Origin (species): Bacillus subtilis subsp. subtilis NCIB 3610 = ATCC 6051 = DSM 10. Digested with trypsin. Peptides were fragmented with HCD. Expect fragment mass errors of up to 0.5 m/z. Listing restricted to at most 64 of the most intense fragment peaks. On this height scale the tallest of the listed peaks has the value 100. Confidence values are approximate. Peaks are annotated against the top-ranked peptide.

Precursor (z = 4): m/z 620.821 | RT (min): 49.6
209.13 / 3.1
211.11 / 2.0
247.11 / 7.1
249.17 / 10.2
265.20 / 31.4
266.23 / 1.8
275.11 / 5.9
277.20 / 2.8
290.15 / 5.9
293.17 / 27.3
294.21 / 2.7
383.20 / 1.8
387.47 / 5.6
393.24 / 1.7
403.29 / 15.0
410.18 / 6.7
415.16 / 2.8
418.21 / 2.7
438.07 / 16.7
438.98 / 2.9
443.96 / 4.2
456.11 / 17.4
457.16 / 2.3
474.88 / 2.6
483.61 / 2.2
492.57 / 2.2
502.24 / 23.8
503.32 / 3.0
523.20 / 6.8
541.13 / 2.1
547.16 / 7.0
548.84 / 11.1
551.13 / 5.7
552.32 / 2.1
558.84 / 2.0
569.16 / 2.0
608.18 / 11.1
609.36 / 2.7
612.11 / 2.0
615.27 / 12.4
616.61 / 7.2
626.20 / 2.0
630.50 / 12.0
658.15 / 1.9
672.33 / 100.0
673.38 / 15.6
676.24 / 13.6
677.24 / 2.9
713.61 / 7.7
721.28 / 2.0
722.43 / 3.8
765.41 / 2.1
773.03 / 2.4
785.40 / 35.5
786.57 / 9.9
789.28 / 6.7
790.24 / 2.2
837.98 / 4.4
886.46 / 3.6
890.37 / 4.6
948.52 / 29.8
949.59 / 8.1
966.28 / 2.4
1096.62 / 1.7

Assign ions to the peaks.
290.15: y2 +DR
418.21: y3 +Q
547.16: y4 +E
676.24: y5 +E
789.28: y6 +L
890.37: y7 +T
209.13: b2 +AH
523.20: b5 +SQV
886.46: b8 +LHL
1096.62: b10 +PL
548.84: b10^2
630.50: b11^2 +Y
722.43: b13^2 +PS
608.18: a6
677.24: y5 M+1
790.24: y6 M+1

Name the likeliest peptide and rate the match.
AHSQVLHLPLYPSFTLEEQDR (confidence 0.99)

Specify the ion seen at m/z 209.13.
Ion b2 is the peak at m/z 209.13: the first 2 residues (AH), charge 1+.

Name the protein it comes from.
3-oxo-glucose-6-phosphate:glutamate aminotransferase (ntdA, O07566), residues 406 to 426.